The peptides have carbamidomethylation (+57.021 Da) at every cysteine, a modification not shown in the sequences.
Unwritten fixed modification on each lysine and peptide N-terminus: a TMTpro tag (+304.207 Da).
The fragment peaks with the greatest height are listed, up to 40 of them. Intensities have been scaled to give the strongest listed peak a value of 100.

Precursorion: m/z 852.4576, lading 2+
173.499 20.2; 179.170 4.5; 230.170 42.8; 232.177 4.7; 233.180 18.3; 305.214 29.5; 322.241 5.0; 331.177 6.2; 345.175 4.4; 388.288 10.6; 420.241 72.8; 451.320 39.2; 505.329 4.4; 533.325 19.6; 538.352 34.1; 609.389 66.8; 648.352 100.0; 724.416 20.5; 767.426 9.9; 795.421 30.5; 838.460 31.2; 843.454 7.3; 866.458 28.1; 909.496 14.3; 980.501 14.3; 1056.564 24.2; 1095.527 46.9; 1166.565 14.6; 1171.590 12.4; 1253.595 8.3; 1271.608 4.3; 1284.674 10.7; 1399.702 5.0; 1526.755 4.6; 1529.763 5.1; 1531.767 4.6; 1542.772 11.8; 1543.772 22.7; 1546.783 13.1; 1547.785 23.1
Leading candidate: DLDFANDASK
P(correct): 0.99
Could also be: nothing close
Modified residues: only the fixed ones | Elemental formula: C62[13C]14H120N14[15N]4O25 | Theoretical neutral mass: 1702.9023 Da | Precursor mass error: -1.0 ppm | Organism: Rattus norvegicus | Measured neutral mass: 1702.901 Da | Residues the ladder does not order: none
Ions assigned:
305.214 → tag ion
420.241 → b(1)
451.320 → y(1)
505.329 → a(2)
533.325 → b(2)
538.352 → y(2)
609.389 → y(3)
648.352 → b(3)
724.416 → y(4)
767.426 → a(4)
795.421 → b(4)
838.460 → y(5)
843.454 → prec-H2O(2+)
866.458 → b(5)
909.496 → y(6)
980.501 → b(6)
1056.564 → y(7)
1095.527 → b(7)
1166.565 → b(8)
1171.590 → y(8)
1253.595 → b(9)
1284.674 → y(9)

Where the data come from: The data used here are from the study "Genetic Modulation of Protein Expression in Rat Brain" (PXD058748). Sample: Rattus norvegicus. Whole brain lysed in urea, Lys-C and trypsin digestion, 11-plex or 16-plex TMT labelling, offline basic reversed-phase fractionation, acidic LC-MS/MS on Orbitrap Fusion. Conditions of this sample: material: whole brain. The protease here was trypsin. Data were collected with HCD fragmentation on Orbitrap Fusion.